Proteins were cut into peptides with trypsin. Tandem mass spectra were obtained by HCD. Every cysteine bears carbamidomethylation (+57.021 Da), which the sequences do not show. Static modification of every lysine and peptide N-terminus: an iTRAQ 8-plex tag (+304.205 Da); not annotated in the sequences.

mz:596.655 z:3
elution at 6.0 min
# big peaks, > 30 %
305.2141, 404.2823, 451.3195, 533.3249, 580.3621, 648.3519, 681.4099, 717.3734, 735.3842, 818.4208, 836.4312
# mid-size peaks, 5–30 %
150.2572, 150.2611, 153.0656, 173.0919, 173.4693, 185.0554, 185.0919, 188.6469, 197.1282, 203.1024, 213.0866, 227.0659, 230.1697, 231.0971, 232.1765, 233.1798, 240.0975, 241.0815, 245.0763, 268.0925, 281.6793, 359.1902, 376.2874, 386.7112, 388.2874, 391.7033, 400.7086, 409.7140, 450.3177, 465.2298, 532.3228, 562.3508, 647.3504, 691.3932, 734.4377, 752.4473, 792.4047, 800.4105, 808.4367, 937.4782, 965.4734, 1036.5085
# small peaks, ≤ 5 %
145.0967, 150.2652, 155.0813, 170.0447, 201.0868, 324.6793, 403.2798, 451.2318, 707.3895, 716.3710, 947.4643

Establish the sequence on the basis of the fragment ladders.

Precursor m/z 596.655 at 3+ works out to 1786.943 Da neutral mass.

For the y series, read from the C-terminus and start from water plus a proton (19.018):
y1 451.3195: +432.3017 = K(+304.21)
y2 580.3621: +129.0426 = E
y3 681.4099: +101.0478 = T
y4 752.4473: +71.0374 = A
From the last y ion to the intact peptide (MH+): 1035.50 = unidentified residues

b ladder, read from the N-terminal end, beginning with a proton (1.007):
b1 404.2823: +403.2750 = V with the terminal +304.21
b2 533.3249: +129.0426 = E
b3 648.3519: +115.0270 = D
b4 735.3842: +87.0323 = S
b5 836.4312: +101.0470 = T
b6 965.4734: +129.0422 = E
b7 1036.5085: +71.0351 = A

The matching peptide is VEDSTEAATEK; 1786.941 Da is its calculated mass.

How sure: very high, 99%
Ions assigned: y1 at 451.3195; b3 at 648.3519; b1 at 404.2823; b5-H2O at 818.4208; b2 at 533.3249; y2 at 580.3621; b4 at 735.3842; b4-H2O at 717.3734; b5 at 836.4312; tag ion at 305.2141; y3 at 681.4099; b6 at 965.4734; a1 at 376.2874; y2-H2O at 562.3508; int(TE-H2O) at 213.0866; int(TE-CO) at 203.1024; int(TE) at 231.0971; a5 at 808.4367; int(ED) at 245.0763; y4 at 752.4473; y4-H2O at 734.4377; b7 at 1036.5085; int(AT) at 173.0919; a6 at 937.4782; int(ED-H2O) at 227.0659; y2-H2O²⁺ at 281.6793; int(AT-H2O) at 155.0813; b6-H2O at 947.4643; int(EA) at 201.0868; a4 at 707.3895; int(AT-CO) at 145.0967